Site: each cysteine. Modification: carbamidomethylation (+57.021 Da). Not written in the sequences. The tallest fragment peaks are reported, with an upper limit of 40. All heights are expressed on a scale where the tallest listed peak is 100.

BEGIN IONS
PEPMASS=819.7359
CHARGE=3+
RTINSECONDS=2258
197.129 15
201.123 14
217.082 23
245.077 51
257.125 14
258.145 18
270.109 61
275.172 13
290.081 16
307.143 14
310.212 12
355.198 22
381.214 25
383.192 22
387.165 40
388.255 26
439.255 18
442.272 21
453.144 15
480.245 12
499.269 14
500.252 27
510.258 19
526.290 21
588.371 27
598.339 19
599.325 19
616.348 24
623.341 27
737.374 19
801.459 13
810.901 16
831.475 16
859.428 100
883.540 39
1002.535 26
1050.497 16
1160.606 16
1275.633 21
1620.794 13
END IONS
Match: QQFLVYCEIDGTGNGWTVLQK as its M+1 isotope
Estimated confidence: very likely
Other contenders: none close
PTMs: only the fixed ones; Molecular formula: C110H166N28O34S; Matched intensity: 35%; Observed mass: 2456.186 Da (M+1 peak)
Fragment matches:
257.125	b2
258.145	y2-NH3
275.172	y2
387.165	b3-NH3
388.255	y3
453.144	internal YCE
499.269	b4-H2O
500.252	b4-NH3
588.371	y5
598.339	b5-H2O
599.325	b5-NH3
616.348	b5
831.475	y7
1002.535	y9
1160.606	y11
1275.633	y12

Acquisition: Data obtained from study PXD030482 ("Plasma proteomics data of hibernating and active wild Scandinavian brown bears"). The sample was taken from Ursus arctos arctos. Plasma proteomics of wild subadult Scandinavian brown bears sampled during hibernation (winter) and in the active state (summer). Paired winter and summer samples from the same bears allow identification of proteins linked to hibernation physiology. Recorded for this sample: material: blood plasma (EDTA); extract: 50K MWCO filter permeate. The peptides come from proteins digested with trypsin. Acquired on Q Exactive HF with HCD.